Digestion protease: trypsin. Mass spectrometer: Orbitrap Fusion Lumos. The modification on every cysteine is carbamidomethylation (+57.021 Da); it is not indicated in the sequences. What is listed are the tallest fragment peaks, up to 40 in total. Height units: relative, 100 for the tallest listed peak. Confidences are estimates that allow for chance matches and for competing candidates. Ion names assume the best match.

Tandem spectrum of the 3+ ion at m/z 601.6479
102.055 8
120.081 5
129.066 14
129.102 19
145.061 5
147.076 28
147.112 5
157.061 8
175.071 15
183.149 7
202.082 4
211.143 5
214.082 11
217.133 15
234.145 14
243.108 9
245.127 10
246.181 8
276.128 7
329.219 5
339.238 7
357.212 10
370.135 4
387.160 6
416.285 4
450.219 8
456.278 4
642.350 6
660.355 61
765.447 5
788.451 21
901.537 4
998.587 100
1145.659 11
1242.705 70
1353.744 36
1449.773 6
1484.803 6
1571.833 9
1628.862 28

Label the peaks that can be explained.
- 147.112: y1
- 234.145: y2
- 450.219: y4
- 660.355: y6
- 788.451: y7
- 901.537: y8
- 998.587: y9
- 1145.659: y10
- 1242.705: y11
- 1484.803: y13
- 1571.833: y14
- 1628.862: y15
- 175.071: b2
- 129.102: y1-H2O
- 642.350: y6-H2O
- 1353.744: y12-NH3
- 157.061: b2-H2O
- 214.082: b3-H2O
- 147.076: a2
- 145.061: internal SG
- 183.149: internal PI-CO
- 202.082: internal SN
- 211.143: internal PI
- 217.133: internal PF-CO
- 243.108: internal NQ
- 245.127: internal PF
- 339.238: internal PIK
- 387.160: internal GSNQ
- 102.055: imm. E
- 120.081: imm. F

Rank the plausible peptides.
SSGSNQPFPIKPLSESK, 0.99

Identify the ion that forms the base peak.
The ion observed at m/z 998.587 is y9. It represents the last 9 residues (PIKPLSESK), charge 1+.

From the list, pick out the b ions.
b2.

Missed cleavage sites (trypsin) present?
No.